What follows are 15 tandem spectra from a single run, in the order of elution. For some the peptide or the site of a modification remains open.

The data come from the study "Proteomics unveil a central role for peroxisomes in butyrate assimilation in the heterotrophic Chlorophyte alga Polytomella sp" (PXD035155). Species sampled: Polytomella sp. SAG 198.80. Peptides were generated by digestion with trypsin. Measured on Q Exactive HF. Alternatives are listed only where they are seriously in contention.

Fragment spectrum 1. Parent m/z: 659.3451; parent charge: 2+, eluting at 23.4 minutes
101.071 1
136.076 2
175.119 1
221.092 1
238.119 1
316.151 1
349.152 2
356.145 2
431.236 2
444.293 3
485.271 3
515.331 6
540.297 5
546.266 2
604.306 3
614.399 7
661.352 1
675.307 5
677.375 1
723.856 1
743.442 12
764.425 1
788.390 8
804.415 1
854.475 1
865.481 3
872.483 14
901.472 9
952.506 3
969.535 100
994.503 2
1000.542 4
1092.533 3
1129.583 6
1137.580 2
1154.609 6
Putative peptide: SVEVLLEDQQR at M+2
Confidence: confident, 99%
Lower-ranked matches: nothing close
Modified residues: none | Molecular formula: C55H94N16O21 | Backbone bonds with an ion: 8 of 10 | Source protein: Prefoldin subunit 4 (PPAR00522_LOCUS14444, A0A7S0V407) | Protein positions: 7-17
Fragment matches: Imm-Q (101.071), y1 (175.119), b3 (316.151), y3 (431.236), y4 (546.266), y5 (675.307), y6 (788.390), y7 (901.472), y8 (1000.542), y9 (1129.583)

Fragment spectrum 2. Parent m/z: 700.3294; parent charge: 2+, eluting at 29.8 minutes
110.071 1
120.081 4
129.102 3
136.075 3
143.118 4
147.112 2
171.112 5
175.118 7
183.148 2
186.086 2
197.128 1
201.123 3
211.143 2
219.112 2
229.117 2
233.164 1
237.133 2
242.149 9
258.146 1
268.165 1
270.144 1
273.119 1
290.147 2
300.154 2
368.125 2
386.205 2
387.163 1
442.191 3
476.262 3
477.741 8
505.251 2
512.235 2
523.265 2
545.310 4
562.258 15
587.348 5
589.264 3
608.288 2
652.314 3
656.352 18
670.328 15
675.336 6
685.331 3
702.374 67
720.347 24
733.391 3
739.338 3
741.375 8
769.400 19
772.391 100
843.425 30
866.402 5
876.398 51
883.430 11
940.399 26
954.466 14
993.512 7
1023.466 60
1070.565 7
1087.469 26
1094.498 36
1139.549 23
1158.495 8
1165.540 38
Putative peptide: AVAAFGM[Dioxidation]PM[Oxidation]GPFR
Confidence: fairly confident, 90%
Lower-ranked matches: nothing close
Modified residues: dioxidation on M7 and oxidation on M9 | Molecular formula: C62H94N16O17S2 | Backbone bonds with an ion: 8 of 12 | Source protein: 3-hydroxyacyl-CoA dehydrogenase (PPAR00522_LOCUS4198, A0A7S0UTE4) | Protein positions: 524-536
Fragment matches: Imm-F (120.081), a2 (143.118), b2 (171.112), y1 (175.118), b3 (242.149), y7²⁺ (442.191), y4 (476.262), y6-CH4SO (656.352), y6 (720.347), y8-CH4SO (876.398), y8 (940.399), y9-CH4SO (1023.466), y9 (1087.469), y10 (1158.495), y11-CH4SO (1165.540)

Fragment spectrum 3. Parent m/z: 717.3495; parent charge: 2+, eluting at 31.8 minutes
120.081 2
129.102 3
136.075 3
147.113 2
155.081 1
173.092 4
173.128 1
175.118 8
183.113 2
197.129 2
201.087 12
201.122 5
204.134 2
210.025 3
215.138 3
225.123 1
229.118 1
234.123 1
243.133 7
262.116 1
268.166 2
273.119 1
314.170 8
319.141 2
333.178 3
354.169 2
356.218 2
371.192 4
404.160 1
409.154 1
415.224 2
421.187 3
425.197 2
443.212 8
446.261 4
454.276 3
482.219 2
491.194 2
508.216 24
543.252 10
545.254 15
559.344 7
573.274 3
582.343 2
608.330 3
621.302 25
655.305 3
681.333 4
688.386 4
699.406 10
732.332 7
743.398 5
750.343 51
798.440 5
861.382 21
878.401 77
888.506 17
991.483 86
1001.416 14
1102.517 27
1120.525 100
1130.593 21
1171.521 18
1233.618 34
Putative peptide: LEAEVAAM[Oxidation]Q[Deamidated]GELR
Confidence: tentative, 40%
Lower-ranked matches: nothing close
Fragment matches: int EA-CO (173.092), y1 (175.118), int EA (201.087), int EV-CO (201.122), a2 (215.138), b2-H2O (225.123), int EV (229.118), b2 (243.133), b3 (314.170), int AEVA (371.192), b4-H2O (425.197), b4 (443.212), y6-H2O (732.332), y6 (750.343), y9 (991.483), y10-H2O (1102.517), y10 (1120.525)

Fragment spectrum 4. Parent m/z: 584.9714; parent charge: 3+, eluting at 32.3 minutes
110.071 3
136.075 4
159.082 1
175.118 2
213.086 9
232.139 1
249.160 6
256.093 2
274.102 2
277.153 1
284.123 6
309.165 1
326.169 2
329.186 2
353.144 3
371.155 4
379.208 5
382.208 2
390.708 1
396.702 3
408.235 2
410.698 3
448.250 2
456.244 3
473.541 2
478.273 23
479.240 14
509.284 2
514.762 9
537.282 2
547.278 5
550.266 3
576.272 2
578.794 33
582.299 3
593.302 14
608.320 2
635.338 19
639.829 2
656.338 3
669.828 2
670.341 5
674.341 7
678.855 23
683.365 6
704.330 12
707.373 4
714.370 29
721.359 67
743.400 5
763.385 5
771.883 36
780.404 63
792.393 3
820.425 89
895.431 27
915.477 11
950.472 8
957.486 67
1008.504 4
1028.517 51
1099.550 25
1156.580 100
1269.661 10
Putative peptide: LPDASLGAAHVQDVFGR
Confidence: leaning, 75%
Lower-ranked matches: nothing close
Fragment matches: Imm-H (110.071), y1 (175.118), int PD (213.086), y2 (232.139), int DAS-H2O (256.093), int DAS (274.102), int PDA (284.123), b3 (326.169), int PDAS (371.155), y3 (379.208), y4 (478.273), y8²⁺ (479.240), y9²⁺ (514.762), y16³⁺ (547.278), y5-NH3 (576.272), y11²⁺ (578.794), y5 (593.302), y12²⁺ (635.338), y13-NH3²⁺ (670.341), y13²⁺ (678.855), y6-NH3 (704.330), b8-H2O (707.373), y14²⁺ (714.370), y6 (721.359), y15²⁺ (771.883), y7 (820.425), b10-H2O (915.477), y8 (957.486), y9 (1028.517), y10 (1099.550), y11 (1156.580), y12 (1269.661)

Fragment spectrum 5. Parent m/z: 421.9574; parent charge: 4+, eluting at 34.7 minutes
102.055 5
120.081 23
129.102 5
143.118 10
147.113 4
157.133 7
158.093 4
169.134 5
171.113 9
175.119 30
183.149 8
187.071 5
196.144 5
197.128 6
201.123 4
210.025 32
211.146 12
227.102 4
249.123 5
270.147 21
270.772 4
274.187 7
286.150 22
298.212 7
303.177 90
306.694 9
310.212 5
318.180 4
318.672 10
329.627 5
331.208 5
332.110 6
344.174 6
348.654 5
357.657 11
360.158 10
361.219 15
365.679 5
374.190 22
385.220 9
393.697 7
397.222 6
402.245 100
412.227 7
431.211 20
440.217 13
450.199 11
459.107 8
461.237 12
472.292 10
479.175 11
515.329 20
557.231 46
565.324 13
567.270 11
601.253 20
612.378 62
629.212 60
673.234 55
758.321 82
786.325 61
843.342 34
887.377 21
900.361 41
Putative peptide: VAFTDDITGEPLVQR, carrying an aluminium ion in place of three protons (+23.958 Da) at an undetermined site
Confidence: fairly confident, 90%
Lower-ranked matches: nothing close
Source protein: adenylate kinase (PPAR00522_LOCUS13274, A0A7S0V1Q0) | Protein positions: 174-188
Fragment matches: Imm-E (102.055), Imm-F (120.081), a2 (143.118), y1-NH3 (158.093), b2 (171.113), y1 (175.119), int GE (187.071), int EP (227.102), int FT (249.123), y2-NH3 (286.150), y2 (303.177), y5²⁺ (306.694), int PLV (310.212), b3 (318.180), y3-NH3 (385.220), y3 (402.245), y4 (515.329), y5 (612.378), b6 (673.234), b7 (786.325), b8 (887.377)

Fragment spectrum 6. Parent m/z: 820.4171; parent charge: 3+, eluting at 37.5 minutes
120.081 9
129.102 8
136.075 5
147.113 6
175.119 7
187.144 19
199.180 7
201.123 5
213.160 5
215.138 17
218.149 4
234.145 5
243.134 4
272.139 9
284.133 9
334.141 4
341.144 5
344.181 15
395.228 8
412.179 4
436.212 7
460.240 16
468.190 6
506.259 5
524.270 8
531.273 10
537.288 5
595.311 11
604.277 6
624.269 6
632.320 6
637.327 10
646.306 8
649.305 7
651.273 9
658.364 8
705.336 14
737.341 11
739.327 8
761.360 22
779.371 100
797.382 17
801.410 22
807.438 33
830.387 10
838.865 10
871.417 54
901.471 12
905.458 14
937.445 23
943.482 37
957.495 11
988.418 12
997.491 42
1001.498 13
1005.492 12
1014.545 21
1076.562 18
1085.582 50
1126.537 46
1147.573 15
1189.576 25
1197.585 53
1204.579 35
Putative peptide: KGLTTAEIEAAFQQVPQDAPESK at M+1
Confidence: tentative, 60%
Lower-ranked matches: KGLTTAEIEAAFQ[Deamidated]QVPQDAPESK - doubtful, 20%; KGLTTAEIEAAFQQ[Deamidated]VPQDAPESK - doubtful, 10%
The 1 Da shift has two readings: isotope or deamidation.
Source protein: Peroxisomal membrane protein PEX14 (PPAR00522_LOCUS12217, A0A7S0V2V5) | Protein positions: 61-83
Fragment matches, assuming the first: Imm-F (120.081), y1-H2O (129.102), y1 (147.113), y2 (234.145), y8²⁺ (436.212), y4 (460.240), y5 (531.273), y6 (646.306), y8 (871.417), b10 (1014.545), b11 (1085.582), b22-H2O²⁺ (1147.573)

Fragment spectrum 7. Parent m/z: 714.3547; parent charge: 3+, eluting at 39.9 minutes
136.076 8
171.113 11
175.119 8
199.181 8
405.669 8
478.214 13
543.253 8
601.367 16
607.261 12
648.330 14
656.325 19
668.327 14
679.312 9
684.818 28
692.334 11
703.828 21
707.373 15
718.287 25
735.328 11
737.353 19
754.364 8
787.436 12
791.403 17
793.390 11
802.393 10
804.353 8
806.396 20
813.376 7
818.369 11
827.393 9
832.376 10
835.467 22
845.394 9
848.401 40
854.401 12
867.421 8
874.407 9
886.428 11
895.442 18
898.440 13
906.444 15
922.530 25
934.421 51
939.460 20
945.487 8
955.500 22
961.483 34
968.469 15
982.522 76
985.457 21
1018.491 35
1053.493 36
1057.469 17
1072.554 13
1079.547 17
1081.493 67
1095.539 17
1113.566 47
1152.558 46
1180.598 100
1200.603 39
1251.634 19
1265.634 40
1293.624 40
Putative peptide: VAAENALGGEFVLIQEGAHGH plus a sodium ion in place of a proton (+21.982 Da), site not determined
Confidence: tentative, 40%
Lower-ranked matches: nothing close
Fragment matches: b2 (171.113), y5 (478.214), y6 (607.261), y7-NH3 (718.287), y15²⁺ (793.390), y8 (848.401), b10 (934.421), y9 (961.483), a11 (1053.493), b11 (1081.493)

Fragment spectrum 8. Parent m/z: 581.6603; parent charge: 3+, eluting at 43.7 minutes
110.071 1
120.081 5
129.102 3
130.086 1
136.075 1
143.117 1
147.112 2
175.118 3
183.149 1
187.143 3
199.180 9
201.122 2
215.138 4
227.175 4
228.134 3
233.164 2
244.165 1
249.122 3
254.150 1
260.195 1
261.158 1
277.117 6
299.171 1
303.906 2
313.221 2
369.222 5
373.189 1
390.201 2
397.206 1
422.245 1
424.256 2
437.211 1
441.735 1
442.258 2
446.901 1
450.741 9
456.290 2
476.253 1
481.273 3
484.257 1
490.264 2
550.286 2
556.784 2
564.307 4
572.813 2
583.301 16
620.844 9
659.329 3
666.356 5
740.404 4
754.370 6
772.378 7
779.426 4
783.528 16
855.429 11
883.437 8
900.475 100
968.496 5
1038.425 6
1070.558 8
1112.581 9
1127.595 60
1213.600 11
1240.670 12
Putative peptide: TLLSLTGSIDLHDISR at M+2
Confidence: leaning, 75%
Lower-ranked matches: nothing close
Fragment matches: Imm-H (110.071), y1 (175.118), a2 (187.143), b2 (215.138), y8-NH3²⁺ (476.253), y4 (490.264), y10²⁺ (556.784), y6 (740.404), y7 (855.429), y10 (1112.581), y11 (1213.600)

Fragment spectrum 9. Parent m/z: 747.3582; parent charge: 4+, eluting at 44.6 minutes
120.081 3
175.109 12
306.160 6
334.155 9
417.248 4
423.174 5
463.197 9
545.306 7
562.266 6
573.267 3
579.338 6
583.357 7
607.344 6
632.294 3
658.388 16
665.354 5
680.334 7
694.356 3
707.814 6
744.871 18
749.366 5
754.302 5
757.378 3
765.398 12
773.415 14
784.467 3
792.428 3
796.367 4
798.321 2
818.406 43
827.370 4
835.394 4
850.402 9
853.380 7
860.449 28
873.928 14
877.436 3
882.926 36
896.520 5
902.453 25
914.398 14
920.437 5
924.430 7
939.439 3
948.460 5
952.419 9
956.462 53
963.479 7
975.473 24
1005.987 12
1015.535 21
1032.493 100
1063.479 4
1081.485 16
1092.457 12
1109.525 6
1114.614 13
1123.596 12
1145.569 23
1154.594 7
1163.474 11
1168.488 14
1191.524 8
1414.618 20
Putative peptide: VNDRYEFEDILNLNSDKYLAPDADR at M+1
Confidence: doubtful, 20%
Lower-ranked matches: VNDRYEFEDILN[Deamidated]LNSDKYLAPDADR - doubtful, 15%; VNDRYEFEDILNLN[Deamidated]SDKYLAPDADR - doubtful, 10%
The 1 Da shift has two readings: isotope or deamidation.
Fragment matches, assuming the first: Imm-F (120.081), y5 (573.267), b10-H2O²⁺ (632.294), y7 (757.378), y8-H2O (902.453), y8 (920.437), b7 (924.430), y10-H2O (1145.569), b9 (1168.488)

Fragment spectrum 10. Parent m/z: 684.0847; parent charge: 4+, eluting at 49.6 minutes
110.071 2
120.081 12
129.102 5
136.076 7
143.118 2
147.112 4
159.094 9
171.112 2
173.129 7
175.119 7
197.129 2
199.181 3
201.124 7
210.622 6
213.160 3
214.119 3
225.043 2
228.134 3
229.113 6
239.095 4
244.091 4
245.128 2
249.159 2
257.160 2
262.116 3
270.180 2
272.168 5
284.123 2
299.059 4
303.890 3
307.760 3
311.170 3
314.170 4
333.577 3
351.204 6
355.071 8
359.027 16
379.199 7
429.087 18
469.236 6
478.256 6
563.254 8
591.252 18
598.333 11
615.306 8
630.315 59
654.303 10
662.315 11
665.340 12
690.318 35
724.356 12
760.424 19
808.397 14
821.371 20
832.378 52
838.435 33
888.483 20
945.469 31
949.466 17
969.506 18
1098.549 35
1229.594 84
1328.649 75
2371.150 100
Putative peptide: DRDGFVMGEGAGVLVMESLEHAEKR at M+1
Confidence: fairly confident, 90%
Lower-ranked matches: nothing close
Modified residues: none | Molecular formula: C115H186N34O39S2 | Backbone bonds with an ion: 9 of 24 | Source protein: 3-oxoacyl-[acyl-carrier-protein] synthase (PPAR00522_LOCUS16765, A0A7S0V9B0) | Protein positions: 268-292
Fragment matches: Imm-H (110.071), Imm-F (120.081), y1 (175.119), y5³⁺ (214.119), int AGV (228.134), int GEG (244.091), int GVL (270.180), a5 (563.254), b5 (591.252), y10²⁺ (615.306), b6 (690.318), b7 (821.371), y8 (969.506), y9 (1098.549), y10 (1229.594), y11 (1328.649)

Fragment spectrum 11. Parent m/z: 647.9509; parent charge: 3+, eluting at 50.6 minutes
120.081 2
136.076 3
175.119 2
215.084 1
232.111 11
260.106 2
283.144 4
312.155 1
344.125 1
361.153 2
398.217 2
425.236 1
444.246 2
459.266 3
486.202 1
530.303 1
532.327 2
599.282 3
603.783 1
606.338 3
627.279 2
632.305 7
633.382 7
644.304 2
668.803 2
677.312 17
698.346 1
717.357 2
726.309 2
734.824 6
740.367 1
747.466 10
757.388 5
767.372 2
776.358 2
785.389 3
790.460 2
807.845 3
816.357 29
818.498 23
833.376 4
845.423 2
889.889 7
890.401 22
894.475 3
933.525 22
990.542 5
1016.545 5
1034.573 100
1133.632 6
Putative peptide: YFYDFSAYEQFGLNR with a sodium ion in place of a proton (+21.982 Da) (unlocalised)
Confidence: fairly confident, 90%
Lower-ranked matches: nothing close
Source protein: Mitochondrial ATP synthase subunit ASA9 (E6PBK9) | Protein positions: 14-28
Fragment matches: Imm-F (120.081), Imm-Y (136.076), y1 (175.119), a2 (283.144), y4 (459.266), y10²⁺ (603.783), y5 (606.338), y11-NH3²⁺ (668.803), y11²⁺ (677.312), y12-NH3²⁺ (726.309), y12²⁺ (734.824), y13-NH3²⁺ (807.845), y13²⁺ (816.357), y14²⁺ (889.889)

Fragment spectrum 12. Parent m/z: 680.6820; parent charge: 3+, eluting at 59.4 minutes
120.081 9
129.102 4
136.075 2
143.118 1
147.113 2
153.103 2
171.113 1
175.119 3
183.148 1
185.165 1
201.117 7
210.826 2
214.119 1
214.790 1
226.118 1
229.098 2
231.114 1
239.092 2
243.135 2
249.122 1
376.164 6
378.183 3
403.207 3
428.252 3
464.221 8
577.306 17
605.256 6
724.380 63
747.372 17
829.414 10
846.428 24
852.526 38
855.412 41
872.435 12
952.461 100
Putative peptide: LKDFENVLEPMFLAW[Dioxidation]R
Confidence: fairly confident, 90%
Lower-ranked matches: nothing close
Modified residues: dioxidation on W15 | Molecular formula: C95H142N22O26S | Backbone bonds with an ion: 8 of 15 | Source protein: assimilatory sulfite reductase (ferredoxin) (PPAR00522_LOCUS3157, A0A7S0UMK6) | Protein positions: 578-593
Fragment matches: Imm-F (120.081), y1 (175.119), int NV (214.119), int PM (229.098), y2-NH3 (376.164), y3 (464.221), y4 (577.306), y5 (724.380), b6 (747.372), b7-NH3 (829.414), b7 (846.428), y6 (855.412), y7 (952.461)

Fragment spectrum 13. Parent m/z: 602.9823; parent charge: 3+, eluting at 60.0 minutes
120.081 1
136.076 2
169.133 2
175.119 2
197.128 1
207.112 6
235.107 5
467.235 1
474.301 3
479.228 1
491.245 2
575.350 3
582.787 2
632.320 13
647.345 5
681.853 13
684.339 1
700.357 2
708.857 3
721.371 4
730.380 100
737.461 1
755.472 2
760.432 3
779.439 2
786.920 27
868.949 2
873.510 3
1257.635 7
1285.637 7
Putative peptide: AYLPVVESFGFTSVLR and a sodium ion in place of a proton (+21.982 Da), position not fixed by the fragments
Confidence: fairly confident, 90%
Lower-ranked matches: nothing close
Source protein: Elongation factor Tu, chloroplastic (PPAR00522_LOCUS3207, A0A6U0UDS7) | Protein positions: 773-788
Fragment matches: Imm-F (120.081), Imm-Y (136.076), int PV-CO (169.133), y1 (175.119), int PV (197.128), a2 (207.112), b2 (235.107), y4 (474.301), y5 (575.350), y10²⁺ (582.787), y11²⁺ (632.320), y12²⁺ (681.853), y13-H2O²⁺ (721.371), y13²⁺ (730.380), y7 (779.439), y14²⁺ (786.920)

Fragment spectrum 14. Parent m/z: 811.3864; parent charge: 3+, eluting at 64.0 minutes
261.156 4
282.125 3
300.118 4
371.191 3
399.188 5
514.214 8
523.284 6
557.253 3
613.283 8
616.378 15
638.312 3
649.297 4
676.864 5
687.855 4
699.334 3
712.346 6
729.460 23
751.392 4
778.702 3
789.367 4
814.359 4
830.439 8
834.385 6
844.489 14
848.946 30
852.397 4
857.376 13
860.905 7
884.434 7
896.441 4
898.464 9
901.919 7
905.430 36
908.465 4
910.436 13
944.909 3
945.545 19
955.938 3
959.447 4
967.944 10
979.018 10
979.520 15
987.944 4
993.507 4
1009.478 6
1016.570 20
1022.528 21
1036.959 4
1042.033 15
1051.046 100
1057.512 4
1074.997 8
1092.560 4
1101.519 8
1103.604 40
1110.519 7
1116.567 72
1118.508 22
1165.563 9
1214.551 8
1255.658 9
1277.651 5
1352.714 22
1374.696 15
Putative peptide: none found

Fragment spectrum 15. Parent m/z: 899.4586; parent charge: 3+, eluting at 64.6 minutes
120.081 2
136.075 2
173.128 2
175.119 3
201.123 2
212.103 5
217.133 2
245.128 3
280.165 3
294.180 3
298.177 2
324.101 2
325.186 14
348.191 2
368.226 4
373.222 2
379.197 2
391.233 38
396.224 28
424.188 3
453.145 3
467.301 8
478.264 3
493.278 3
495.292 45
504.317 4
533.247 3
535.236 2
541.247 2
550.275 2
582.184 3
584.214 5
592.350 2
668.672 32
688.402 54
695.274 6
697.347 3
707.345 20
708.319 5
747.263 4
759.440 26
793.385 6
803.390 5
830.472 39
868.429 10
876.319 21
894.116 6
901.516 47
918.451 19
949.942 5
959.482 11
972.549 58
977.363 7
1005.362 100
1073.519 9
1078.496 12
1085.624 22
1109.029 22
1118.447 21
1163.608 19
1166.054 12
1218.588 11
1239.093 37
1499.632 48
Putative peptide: SIFIDDLREEFVRDYVFPMFR at M+2
Confidence: leaning, 75%
Lower-ranked matches: nothing close
Fragment matches: Imm-F (120.081), Imm-Y (136.075), a2 (173.128), y1 (175.119), b2 (201.123), b3 (348.191), y4-NH3 (533.247), y4 (550.275), y5 (697.347), y12²⁺ (803.390), b14²⁺ (868.429), y7 (959.482), y17-NH3²⁺ (1109.029), b10 (1218.588), y19-NH3²⁺ (1239.093)